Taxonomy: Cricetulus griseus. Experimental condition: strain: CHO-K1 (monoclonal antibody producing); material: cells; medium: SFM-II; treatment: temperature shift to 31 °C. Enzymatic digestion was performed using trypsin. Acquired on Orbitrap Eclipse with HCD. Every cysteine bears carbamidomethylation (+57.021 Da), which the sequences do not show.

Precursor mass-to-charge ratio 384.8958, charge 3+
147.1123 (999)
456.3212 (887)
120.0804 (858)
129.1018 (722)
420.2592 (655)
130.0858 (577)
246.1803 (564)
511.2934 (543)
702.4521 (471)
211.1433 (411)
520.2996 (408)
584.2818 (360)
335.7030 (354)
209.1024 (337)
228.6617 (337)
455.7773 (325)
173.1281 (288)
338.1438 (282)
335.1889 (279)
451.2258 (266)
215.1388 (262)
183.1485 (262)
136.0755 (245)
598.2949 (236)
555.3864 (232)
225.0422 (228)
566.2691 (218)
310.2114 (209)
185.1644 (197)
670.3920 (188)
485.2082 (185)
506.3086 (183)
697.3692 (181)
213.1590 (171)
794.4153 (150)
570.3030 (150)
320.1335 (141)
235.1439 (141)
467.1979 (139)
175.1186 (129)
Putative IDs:
#1 LEAHFVPLVK, 99%
Elemental formula: C56H89N13O13
Calculated mass: 1151.6703 Da
Precursor error: -4.1 ppm
Intensity explained: 79%
Bond coverage: 9 of 9
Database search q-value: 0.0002
Ions assigned: 120.0804: imm. F, 129.1018: y(1)-H2O, 130.0858: y(1)-NH3, 147.1123: y(1), 183.1485: int PL-CO, 185.1644: int LV-CO, 209.1024: int AH, 211.1433: int PL, 213.1590: int LV, 215.1388: a(2), 228.6617: y(4)++, 246.1803: y(2), 310.2114: int VPL, 320.1335: int EAH-H2O, 338.1438: int EAH, 420.2592: y(7)++, 451.2258: b(4), 455.7773: y(8)++, 456.3212: y(4), 511.2934: y(9)-H2O++, 520.2996: y(9)++, 555.3864: y(5), 570.3030: a(5), 598.2949: b(5), 697.3692: b(6), 702.4521: y(6), 794.4153: b(7)